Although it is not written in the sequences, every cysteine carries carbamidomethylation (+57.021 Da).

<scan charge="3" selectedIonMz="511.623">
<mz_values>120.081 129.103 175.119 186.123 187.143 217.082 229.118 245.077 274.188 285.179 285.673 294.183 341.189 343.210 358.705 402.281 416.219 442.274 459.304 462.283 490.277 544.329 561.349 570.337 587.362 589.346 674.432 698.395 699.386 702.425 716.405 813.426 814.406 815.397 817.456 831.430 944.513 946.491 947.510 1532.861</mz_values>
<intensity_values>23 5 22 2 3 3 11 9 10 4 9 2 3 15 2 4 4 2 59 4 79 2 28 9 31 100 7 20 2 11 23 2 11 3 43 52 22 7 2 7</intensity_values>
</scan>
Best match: RSVFVLDEQGKVR (prob. 99%)
Elemental formula: C67H113N21O20
Theoretical neutral mass: 1531.8471 Da
Matched intensity: 97%
Bond coverage: 10 of 12
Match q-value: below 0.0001
Order not fixed by the main ion series: R1-V3
Identified fragments: 589.35 = b5; 490.28 = b4; 459.30 = y4; 831.43 = y7; 817.46 = b7; 587.36 = y5; 561.35 = a5; 120.08 = Imm-F; 716.41 = y6; 944.51 = y8; 175.12 = y1; 698.40 = y6-H2O; 343.21 = b3; 229.12 = int. LD; 814.41 = y7-NH3; 702.43 = b6; 274.19 = y2; 245.08 = int. DE; 285.67 = y5-NH3²⁺; 570.34 = y5-NH3; 1532.86 = parent; 674.43 = a6; 946.49 = b8; 462.28 = a4; 416.22 = y7²⁺; 402.28 = y3; 217.08 = int. DE-CO; 813.43 = y7-H2O; 699.39 = y6-NH3; 186.12 = int. GK; 294.18 = y5²⁺; 442.27 = y4-NH3; 358.71 = y6²⁺

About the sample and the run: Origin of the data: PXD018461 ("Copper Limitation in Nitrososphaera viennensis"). The biological material was derived from Nitrososphaera viennensis EN76. Experimental condition: strain: EN76; material: cells; treatment: copper limitation (TETA chelator); time: 13 days; extract: TRIzol protein extract. Enzyme: trypsin. Data were collected on Q Exactive Plus. The software merged each recognised isotope cluster into one peak at charge 1.